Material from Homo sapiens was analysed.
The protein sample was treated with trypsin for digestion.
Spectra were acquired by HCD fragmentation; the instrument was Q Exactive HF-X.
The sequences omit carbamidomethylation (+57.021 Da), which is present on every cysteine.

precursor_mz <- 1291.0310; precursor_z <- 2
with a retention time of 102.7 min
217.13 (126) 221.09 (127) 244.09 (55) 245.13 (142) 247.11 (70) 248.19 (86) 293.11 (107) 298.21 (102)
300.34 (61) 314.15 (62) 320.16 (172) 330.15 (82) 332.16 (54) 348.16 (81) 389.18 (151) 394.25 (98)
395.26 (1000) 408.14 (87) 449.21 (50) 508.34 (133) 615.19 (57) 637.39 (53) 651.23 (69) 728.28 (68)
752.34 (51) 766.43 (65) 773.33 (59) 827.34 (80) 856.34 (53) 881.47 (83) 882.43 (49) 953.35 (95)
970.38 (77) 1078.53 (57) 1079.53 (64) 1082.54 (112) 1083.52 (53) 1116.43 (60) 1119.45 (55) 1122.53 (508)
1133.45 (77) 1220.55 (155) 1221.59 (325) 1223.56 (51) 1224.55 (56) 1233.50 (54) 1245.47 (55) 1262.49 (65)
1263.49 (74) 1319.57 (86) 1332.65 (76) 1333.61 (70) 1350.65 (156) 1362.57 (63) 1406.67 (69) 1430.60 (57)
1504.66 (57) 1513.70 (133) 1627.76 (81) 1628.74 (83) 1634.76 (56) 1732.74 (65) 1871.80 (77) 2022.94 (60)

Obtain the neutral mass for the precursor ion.
In daltons, 2580.047, from (m/z − 1.00728) × 2.

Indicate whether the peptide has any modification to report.
Yes, it carries phosphorylation on S13 and a SILAC label on K21.

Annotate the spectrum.
y2 +FK[+4.0251] (298.21), y3 +P (395.26), y4 +I (508.34), y5 +E (637.39), y6 +E (766.43), y7 +D (881.47), y11 (1319.57), b2 +YG (221.09), b3 +V (320.16), b7 (856.34), b8 +N (970.38), b9 +Y (1133.45), b10 +E (1262.49), y10-H3PO4 (1122.53), y11-H3PO4 (1221.59), y12-H3PO4 (1350.65), y12-H2O (1430.60), y13-H3PO4 (1513.70), y14-H3PO4 (1627.76), y16-H3PO4 (1871.80), b8-NH3 (953.35), b9-NH3 (1116.43), b10-NH3 (1245.47), int(PF-CO) (217.13), int(EN) (244.09), int(PF) (245.13), int(YE) (293.11), int(YED) (408.14), int(GVYE) (449.21), b10 isotope (1263.49)

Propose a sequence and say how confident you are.
- YGVYEDENYEVGS[+79.9663]DDEEIPFK[+4.0251]	99%

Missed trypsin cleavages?
Count: 0.

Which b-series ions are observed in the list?
b2, b3, b7, b8, b9 and b10.

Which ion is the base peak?
The ion at m/z 395.26 is y3, corresponding to the last 3 residues (PFK), charge 1+.